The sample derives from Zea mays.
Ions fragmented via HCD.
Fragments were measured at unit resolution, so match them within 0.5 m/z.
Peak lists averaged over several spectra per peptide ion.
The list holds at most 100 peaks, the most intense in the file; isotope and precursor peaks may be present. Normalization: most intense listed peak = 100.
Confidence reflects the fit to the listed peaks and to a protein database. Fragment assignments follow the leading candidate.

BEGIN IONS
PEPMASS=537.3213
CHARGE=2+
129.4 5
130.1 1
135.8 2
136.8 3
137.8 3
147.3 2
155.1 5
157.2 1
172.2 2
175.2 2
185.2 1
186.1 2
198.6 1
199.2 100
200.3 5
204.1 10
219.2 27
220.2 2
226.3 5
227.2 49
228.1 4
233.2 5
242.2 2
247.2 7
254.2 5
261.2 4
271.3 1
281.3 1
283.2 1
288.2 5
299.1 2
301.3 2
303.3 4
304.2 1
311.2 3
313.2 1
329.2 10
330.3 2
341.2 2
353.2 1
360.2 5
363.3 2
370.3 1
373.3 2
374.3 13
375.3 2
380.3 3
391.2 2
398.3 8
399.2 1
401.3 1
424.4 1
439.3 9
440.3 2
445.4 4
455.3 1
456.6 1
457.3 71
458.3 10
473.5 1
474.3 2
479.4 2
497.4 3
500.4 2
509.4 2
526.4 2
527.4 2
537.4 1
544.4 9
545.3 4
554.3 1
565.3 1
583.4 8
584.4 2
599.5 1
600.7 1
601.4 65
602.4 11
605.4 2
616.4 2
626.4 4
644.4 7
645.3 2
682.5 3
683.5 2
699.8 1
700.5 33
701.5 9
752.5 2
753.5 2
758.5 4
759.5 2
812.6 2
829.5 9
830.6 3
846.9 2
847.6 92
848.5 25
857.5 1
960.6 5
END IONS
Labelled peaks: 204.1 = y2, 303.3 = y3, 360.2 = y4, 457.3 = y5, 544.4 = y6, 601.4 = y7, 700.5 = y8, 847.6 = y9, 960.6 = y10, 227.2 = b2, 374.3 = b3, 186.1 = y2-H2O, 439.3 = y5-H2O, 526.4 = y6-H2O, 583.4 = y7-H2O, 682.5 = y8-H2O, 829.5 = y9-H2O, 199.2 = a2, 445.4 = a4, 375.3 = b3 isotope, 440.3 = y5-H2O isotope, 458.3 = y5 isotope, 545.3 = y6 isotope, 602.4 = y7 isotope, 701.5 = y8 isotope, 830.6 = y9-H2O isotope, 848.5 = y9 isotope
Putative peptide: IIFVGSPGVGK (99%)
Modified residues: none | Elemental formula: C51H84N12O13 | Calculated mass: 1072.6281 Da | Intensity explained: 73%